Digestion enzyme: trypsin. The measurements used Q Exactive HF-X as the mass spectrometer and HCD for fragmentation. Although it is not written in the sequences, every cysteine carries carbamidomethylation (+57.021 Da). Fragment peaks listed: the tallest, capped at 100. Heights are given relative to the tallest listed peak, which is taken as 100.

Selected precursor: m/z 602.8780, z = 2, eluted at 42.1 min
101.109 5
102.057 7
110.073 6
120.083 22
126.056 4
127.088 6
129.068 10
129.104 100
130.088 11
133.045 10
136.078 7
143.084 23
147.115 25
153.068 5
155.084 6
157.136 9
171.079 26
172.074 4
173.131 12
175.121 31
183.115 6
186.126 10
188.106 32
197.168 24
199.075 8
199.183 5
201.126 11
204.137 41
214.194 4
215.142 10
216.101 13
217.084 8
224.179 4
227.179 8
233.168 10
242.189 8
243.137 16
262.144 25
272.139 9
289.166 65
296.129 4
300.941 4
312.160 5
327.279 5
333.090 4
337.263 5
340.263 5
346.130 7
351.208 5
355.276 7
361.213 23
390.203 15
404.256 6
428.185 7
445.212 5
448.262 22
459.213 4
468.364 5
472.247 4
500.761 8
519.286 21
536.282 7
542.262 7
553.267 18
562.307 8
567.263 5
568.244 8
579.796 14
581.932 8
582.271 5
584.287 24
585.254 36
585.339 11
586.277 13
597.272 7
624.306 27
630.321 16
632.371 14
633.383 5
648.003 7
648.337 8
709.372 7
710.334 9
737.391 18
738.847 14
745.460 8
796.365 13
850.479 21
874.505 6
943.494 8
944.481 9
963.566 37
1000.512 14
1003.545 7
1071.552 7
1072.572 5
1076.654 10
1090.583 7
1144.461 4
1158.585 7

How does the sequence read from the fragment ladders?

The precursor ion at m/z 602.8780 carries charge 2+, so its neutral mass is 1203.741 Da.

The y-ion series, read from the C-terminus, with a start of 19.018 (water plus a proton):
y1 147.115: +128.097 = K
y2 204.137: +57.022 = G
y(n) 390.203: +186.066 = possibly W, or A + D, or E + G
y(n) 553.267: +163.064 = Y
y(n) 624.306: +71.039 = A
y(n) 737.391: +113.085 = L/I
y(n) 850.479: +113.088 = L/I
y(n) 963.566: +113.087 = L/I
y(n) 1076.654: +113.088 = L/I
The last y ion falls 128.09 short of MH+, which corresponds to K

b ions: N-terminus first, starting mass one proton (1.007):
b2 242.189: +241.182 = possibly K + L/I
b3 355.276: +113.087 = L/I
b4 468.364: +113.088 = L/I

Combined: KLLLLAY[gap 186.066]GK. These steps give only the mass of each gap. Leu and Ile weigh the same, so both are written L.

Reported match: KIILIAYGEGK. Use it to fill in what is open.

GE accounts for the 186.066 gap (calc. 186.064).
Its calculated mass is 1203.723 Da, and the precursor gives 1203.741.

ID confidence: near certain
Assignments: y1 +K = 147.115, y2 +G = 204.137, y4 +GE = 390.203, y5 +Y = 553.267, y6 +A = 624.306, y7 +I = 737.391, y8 +L = 850.479, y9 +I = 963.566, y10 +I = 1076.654, b2 +KI = 242.189, b3 +I = 355.276, b4 +L = 468.364, y1-H2O = 129.104, y1-NH3 = 130.088, y2-H2O = 186.126, b2-H2O = 224.179, b3-H2O = 337.263, a1 = 101.109, a2 = 214.194, a3 = 327.279, int(IIL) = 340.263, imm. E = 102.057, imm. Y = 136.078